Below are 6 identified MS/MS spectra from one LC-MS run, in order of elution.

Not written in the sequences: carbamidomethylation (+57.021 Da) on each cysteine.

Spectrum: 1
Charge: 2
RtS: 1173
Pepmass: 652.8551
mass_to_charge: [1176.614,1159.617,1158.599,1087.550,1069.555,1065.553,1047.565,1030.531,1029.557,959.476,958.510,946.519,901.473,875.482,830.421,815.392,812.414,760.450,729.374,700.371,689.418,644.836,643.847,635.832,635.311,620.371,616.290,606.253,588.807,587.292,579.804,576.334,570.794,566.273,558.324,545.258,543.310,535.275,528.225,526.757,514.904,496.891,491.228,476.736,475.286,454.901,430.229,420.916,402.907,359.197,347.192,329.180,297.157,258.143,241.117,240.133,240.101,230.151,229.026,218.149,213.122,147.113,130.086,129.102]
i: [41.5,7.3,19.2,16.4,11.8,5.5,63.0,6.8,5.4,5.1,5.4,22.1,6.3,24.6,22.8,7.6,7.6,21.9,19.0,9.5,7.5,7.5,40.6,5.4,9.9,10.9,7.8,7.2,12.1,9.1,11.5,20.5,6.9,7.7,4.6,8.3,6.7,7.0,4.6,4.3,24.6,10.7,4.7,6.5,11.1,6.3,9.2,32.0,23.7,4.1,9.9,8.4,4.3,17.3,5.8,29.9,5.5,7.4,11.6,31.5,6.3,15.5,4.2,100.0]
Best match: KETADAITKEAK [confident]
Monoisotopic mass: 1303.6983 Da | Bonds covered: 11 of 11 | Protein: Receptor expression-enhancing protein 5 (REEP5, Q00765) | Position in protein: 164-175 | Residues the ladder does not order: none
Annotation: 147.113 (y1+), 218.149 (y2+), 347.192 (y3+), 475.286 (y4+), 576.334 (y5+), 689.418 (y6+), 760.450 (y7+), 875.482 (y8+), 946.519 (y9+), 1047.565 (y10+), 1176.614 (y11+), 588.807 (y11++), 258.143 (b2+), 359.197 (b3+), 430.229 (b4+), 545.258 (b5+), 616.290 (b6+), 729.374 (b7+), 830.421 (b8+), 958.510 (b9+), 1087.550 (b10+), 1158.599 (b11+), 579.804 (b11++), 129.102 (y1-H2O+), 130.086 (y1-NH3+), 329.180 (y3-H2O+), 558.324 (y5-H2O+), 1029.557 (y10-H2O+), 1030.531 (y10-NH3+), 240.133 (b2-H2O+), 241.117 (b2-NH3+), 528.225 (b5-NH3+), 812.414 (b8-H2O+), 1069.555 (b10-H2O+), 535.275 (b10-H2O++), 570.794 (b11-H2O++), 230.151 (a2+), 643.847 (precursor-H2O++)

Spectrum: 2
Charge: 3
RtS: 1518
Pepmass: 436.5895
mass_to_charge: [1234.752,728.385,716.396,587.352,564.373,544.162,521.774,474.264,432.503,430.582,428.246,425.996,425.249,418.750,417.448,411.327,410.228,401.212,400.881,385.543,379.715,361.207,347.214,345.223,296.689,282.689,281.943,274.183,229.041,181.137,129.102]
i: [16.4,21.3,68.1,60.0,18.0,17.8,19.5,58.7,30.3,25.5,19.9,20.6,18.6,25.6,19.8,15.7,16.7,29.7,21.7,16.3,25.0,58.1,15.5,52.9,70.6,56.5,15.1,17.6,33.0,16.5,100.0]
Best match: KRLGHELELRG [probable]
Monoisotopic mass: 1306.7470 Da | Bonds covered: 4 of 10 | Protein: Spectrin beta chain, non-erythrocytic 2 (SPTBN2, O15020) | Position in protein: 1571-1581 | Residues the ladder does not order: K1-H5, L9-G11
Annotation: 345.223 (y3+), 474.264 (y4+), 587.352 (y5+), 716.396 (y6+), 296.689 (b5++), 361.207 (b6++), 430.582 (precursor-H2O+++)

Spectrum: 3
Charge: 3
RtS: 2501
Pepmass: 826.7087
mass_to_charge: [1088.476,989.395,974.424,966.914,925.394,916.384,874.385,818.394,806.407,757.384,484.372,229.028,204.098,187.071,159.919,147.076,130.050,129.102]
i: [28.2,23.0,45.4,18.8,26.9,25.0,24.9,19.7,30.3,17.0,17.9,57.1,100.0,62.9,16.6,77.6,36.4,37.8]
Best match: KVDEDSAEDTQSNDGKEVVEVGQ [probable]
Monoisotopic mass: 2477.1041 Da | Bonds covered: 6 of 22 | Protein: STE20-like serine/threonine-protein kinase (SLK, Q9H2G2) | Position in protein: 560-582 | Residues the ladder does not order: K1-E8, T10-V18, V19-E20
Annotation: 147.076 (y1+), 204.098 (y2+), 874.385 (b8+), 989.395 (b9+), 974.424 (b18++), 1088.476 (b20++), 130.050 (y1-NH3+), 187.071 (y2-NH3+), 916.384 (b17-NH3++)

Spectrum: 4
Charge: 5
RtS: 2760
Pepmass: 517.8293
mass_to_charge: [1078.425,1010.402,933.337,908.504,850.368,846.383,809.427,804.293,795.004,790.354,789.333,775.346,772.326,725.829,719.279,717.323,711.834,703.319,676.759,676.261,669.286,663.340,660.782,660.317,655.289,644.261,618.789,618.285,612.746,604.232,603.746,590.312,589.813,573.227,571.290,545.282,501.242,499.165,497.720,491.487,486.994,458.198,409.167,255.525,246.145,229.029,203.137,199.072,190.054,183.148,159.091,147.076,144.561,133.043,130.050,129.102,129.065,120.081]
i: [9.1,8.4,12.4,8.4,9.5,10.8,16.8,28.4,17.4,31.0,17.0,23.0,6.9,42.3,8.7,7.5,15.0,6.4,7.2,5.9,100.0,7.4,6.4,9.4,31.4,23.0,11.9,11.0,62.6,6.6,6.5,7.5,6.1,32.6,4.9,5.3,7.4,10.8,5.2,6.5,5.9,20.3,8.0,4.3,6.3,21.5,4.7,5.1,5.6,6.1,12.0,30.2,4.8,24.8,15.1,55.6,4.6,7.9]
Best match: KVHTECCHGDLLECADDRADLA [probable]
Monoisotopic mass: 2584.1105 Da | Bonds covered: 8 of 21 | Protein: Albumin (ALB, P02768) | Position in protein: 264-285 | Residues the ladder does not order: K1-C7, H8-D10, D16-D20, L21-A22
Annotation: 203.137 (y2+), 775.346 (y7+), 846.383 (y8+), 458.198 (b7++), 612.746 (b10++), 669.286 (b11++), 725.829 (b12++), 790.354 (b13++), 795.004 (b20+++), 603.746 (b10-H2O++), 604.232 (b10-NH3++), 660.782 (b11-NH3++), 717.323 (b12-NH3++), 133.043 (C(cam) immonium)

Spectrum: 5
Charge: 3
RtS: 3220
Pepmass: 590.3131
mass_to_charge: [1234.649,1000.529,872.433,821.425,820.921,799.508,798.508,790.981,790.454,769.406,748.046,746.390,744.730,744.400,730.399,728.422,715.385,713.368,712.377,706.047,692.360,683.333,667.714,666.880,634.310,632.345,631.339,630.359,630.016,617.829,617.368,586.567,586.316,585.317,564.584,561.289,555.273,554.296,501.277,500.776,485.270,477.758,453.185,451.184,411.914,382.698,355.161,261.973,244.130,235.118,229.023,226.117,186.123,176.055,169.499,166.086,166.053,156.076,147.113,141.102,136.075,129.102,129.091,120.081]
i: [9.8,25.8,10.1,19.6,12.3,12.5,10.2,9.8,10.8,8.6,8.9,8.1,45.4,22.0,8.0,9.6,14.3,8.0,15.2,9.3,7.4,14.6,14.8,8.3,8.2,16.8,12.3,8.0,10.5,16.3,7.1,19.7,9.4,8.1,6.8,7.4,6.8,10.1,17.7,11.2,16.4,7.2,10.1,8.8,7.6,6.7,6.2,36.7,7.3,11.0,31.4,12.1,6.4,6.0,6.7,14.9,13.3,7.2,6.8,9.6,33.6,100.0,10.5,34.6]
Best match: KSVGYPHPDWIWRK [probable]
Monoisotopic mass: 1767.9209 Da | Bonds covered: 5 of 13 | Protein: Neuroplastin (NPTN, Q9Y639) | Position in protein: 260-273 | Residues the ladder does not order: S2-Y5, P8-R13
Annotation: 147.113 (y1+), 1000.529 (y7+), 500.776 (y7++), 1234.649 (y9+), 617.829 (y9++), 820.921 (y13++), 632.345 (b6+), 769.406 (b7+), 129.102 (y1-H2O+), 136.075 (Y immonium), 821.425 (y13++ 13C)

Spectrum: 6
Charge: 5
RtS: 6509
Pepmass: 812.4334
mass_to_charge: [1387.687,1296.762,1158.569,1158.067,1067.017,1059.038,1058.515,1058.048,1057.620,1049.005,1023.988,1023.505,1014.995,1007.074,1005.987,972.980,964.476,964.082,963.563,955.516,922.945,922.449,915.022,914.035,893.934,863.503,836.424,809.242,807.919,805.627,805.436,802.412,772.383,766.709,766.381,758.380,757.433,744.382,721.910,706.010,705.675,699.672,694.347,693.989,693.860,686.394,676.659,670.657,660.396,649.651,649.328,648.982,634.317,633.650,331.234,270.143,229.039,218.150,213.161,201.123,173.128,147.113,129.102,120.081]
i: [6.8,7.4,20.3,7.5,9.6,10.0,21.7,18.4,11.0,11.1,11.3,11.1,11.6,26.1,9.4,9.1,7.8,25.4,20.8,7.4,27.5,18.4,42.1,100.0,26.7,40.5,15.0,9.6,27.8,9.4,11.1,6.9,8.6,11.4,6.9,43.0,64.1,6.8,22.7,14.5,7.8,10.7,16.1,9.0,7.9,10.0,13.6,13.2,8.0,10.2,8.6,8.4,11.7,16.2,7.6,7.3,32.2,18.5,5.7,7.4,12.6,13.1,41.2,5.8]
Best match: KVLVDMSRVQDDEVGDGTTSVTVLAAELLREAESLIAK [probable]
Monoisotopic mass: 4057.1253 Da | Bonds covered: 19 of 37 | Protein: T-complex protein 1 subunit beta (CCT2, P78371) | Position in protein: 82-119 | Residues the ladder does not order: K1-L3, V4-M6, S7-D12, V23-L24, A26-A32, E33-L35
Annotation: 147.113 (y1+), 218.150 (y2+), 331.234 (y3+), 660.396 (y6+), 721.910 (y13++), 757.433 (y14++), 863.503 (y16++), 914.035 (y17++), 963.563 (y18++), 1007.074 (y19++), 1057.620 (y20++), 744.382 (y35^5), 686.394 (b6+), 693.860 (b12++), 758.380 (b13++), 807.919 (b14++), 836.424 (b15++), 893.934 (b16++), 922.449 (b17++), 972.980 (b18++), 648.982 (b18+++), 1023.505 (b19++), 1067.017 (b20++), 129.102 (y1-H2O+), 201.123 (y2-NH3+), 964.476 (b18-NH3++), 1014.995 (b19-NH3++), 1058.515 (b20-NH3++), 1158.067 (b22-H2O++), 1158.569 (b22-NH3++), 213.161 (int VL), 922.945 (b17++ 13C)

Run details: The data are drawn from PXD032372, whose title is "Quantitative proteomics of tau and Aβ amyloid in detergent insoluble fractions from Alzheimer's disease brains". Sample organism: Homo sapiens. Sample details: material: frontal cortex; clinical group: Alzheimer's disease. The digesting enzyme was Lys-N. Acquisition: HCD on Orbitrap Eclipse.